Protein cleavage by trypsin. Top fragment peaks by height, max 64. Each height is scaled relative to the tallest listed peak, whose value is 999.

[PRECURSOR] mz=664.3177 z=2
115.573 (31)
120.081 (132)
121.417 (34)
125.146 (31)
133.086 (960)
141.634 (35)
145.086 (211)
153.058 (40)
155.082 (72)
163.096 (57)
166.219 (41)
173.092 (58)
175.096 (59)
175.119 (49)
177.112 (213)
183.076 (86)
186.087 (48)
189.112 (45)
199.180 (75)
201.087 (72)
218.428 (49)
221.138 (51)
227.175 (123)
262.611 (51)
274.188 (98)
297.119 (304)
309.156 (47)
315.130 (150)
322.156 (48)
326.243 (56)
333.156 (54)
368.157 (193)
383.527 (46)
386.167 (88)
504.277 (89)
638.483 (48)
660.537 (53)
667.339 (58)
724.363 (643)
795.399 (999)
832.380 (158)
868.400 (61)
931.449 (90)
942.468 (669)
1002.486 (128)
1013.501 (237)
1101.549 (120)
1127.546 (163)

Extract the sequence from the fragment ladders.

The precursor, m/z 664.3177 with charge state 2+, has neutral mass 1326.621 Da.

With water plus a proton (19.018) as the starting point, the y ladder from the C-terminus reads:
y1 175.119: +156.101 = R
y2 274.188: +99.069 = V
y4 504.277: +230.089 = a gap that may be E + T, or M + V (this step gives no order)
y5 667.339: +163.062 = Y
y6 724.363: +57.024 = G
y7 795.399: +71.036 = A
y8 942.468: +147.069 = F
y9 1013.501: +71.033 = A
y10 1127.546: +114.045 = N
Interval from the last y ion to the full peptide (MH+): 200.08 = a gap that may be A + E (this step gives no order)

b ladder from the N-terminus, baseline proton = 1.007:
b2 201.087: +200.080 = a gap that may be A + E, or C + P (this step gives no order)
b3 315.130: +114.043 = N
b4 386.167: +71.037 = A

Putting the steps together: (200.080 Da)NAFAGY(230.089 Da)VR. This is not a full sequence.

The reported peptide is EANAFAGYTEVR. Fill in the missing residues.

The gap of 200.080 is EA, calculated 200.080.
The gap of 230.089 is TE, calculated 230.090.
The whole peptide comes to 1326.620 Da, against 1326.621 measured.

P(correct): 0.99
Peaks accounted for:
795.399,y7
942.468,y8
724.363,y6
297.119,b3-H2O
1013.501,y9
368.157,b4-H2O
1127.546,y10
315.130,b3
120.081,imm. F
274.188,y2
504.277,y4
386.167,b4
183.076,b2-H2O
201.087,b2
667.339,y5
173.092,a2
333.156,internal NAF
175.119,y1
186.087,internal AN
Probably mixed in: ILVAVDGSPVSDR (2+), giving b2 227.175, b3 326.243, y8 832.380, y9 931.449, y10 1002.486, y11 1101.549